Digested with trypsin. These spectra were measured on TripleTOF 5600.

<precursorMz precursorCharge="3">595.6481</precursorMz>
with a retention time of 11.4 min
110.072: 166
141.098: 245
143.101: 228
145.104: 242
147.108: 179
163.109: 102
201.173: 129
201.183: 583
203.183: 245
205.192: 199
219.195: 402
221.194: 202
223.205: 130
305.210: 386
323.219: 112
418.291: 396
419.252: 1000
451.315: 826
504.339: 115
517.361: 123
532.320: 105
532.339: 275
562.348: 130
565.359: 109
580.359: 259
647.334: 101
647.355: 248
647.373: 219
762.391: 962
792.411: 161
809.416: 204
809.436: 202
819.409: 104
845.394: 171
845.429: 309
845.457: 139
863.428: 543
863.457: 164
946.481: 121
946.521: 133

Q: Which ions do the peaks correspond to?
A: y1 +K[iTRAQ8plex] 451.315, y2 +E 580.359, y4 +ND 809.436, b1 +[iTRAQ8plex]-N 419.252, b2 +L 532.339, b3 +D 647.373, b4 +D 762.391, b5 +T 863.428, y2-H2O 562.348, y4-NH3 792.411, b5-H2O 845.429, a2 504.339, cleaved tag 305.210

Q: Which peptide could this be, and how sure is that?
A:
1. [iTRAQ8plex]-NLDDTINDEK[iTRAQ8plex] (confidence 99%)